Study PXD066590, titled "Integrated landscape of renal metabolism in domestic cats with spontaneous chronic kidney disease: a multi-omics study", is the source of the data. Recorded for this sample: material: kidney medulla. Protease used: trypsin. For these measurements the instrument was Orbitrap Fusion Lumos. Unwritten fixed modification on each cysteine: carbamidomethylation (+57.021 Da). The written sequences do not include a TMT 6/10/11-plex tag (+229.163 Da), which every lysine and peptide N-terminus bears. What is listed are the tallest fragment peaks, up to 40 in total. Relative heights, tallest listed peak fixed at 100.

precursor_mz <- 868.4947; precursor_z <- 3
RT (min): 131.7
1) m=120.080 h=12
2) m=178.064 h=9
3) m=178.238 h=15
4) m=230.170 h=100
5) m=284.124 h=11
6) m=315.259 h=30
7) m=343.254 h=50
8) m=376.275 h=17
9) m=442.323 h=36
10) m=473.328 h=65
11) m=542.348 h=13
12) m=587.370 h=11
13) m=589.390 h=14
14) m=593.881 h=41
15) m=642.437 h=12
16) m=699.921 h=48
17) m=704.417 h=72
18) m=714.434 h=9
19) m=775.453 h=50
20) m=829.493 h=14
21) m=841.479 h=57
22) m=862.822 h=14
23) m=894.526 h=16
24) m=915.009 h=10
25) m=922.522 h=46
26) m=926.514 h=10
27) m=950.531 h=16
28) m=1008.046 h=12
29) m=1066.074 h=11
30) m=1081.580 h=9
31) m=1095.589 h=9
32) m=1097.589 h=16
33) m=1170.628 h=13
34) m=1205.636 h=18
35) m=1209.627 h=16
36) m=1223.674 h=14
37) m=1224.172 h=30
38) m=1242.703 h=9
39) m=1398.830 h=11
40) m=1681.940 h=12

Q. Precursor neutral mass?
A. In daltons, 2602.462, from (m/z − 1.00728) × 3.

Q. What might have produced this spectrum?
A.
1. IVFDAFPGEPDKELNPK (prob. 0.99)

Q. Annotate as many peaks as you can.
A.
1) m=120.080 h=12 Imm-F
2) m=178.064 h=9 n/a
3) m=178.238 h=15 n/a
4) m=230.170 h=100 tag ion
5) m=284.124 h=11 int. PGE
6) m=315.259 h=30 a1
7) m=343.254 h=50 b1
8) m=376.275 h=17 y1
9) m=442.323 h=36 b2
10) m=473.328 h=65 y2
11) m=542.348 h=13 n/a
12) m=587.370 h=11 y3
13) m=589.390 h=14 b3
14) m=593.881 h=41 y6++
15) m=642.437 h=12 n/a
16) m=699.921 h=48 y8++
17) m=704.417 h=72 b4
18) m=714.434 h=9 int. KELN
19) m=775.453 h=50 b5
20) m=829.493 h=14 y5
21) m=841.479 h=57 y11++
22) m=862.822 h=14 parent-NH3+++
23) m=894.526 h=16 a6
24) m=915.009 h=10 y12++
25) m=922.522 h=46 b6
26) m=926.514 h=10 int. PDKELN
27) m=950.531 h=16 y13++
28) m=1008.046 h=12 y14++
29) m=1066.074 h=11 b15++
30) m=1081.580 h=9 y15++
31) m=1095.589 h=9 n/a
32) m=1097.589 h=16 n/a
33) m=1170.628 h=13 n/a
34) m=1205.636 h=18 b9
35) m=1209.627 h=16 n/a
36) m=1223.674 h=14 n/a
37) m=1224.172 h=30 n/a
38) m=1242.703 h=9 n/a
39) m=1398.830 h=11 y8
40) m=1681.940 h=12 y11

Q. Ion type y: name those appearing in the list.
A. y1, y2, y3, y5, y6, y8, y11, y12, y13, y14 and y15.

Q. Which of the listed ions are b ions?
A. b1, b2, b3, b4, b5, b6, b9 and b15.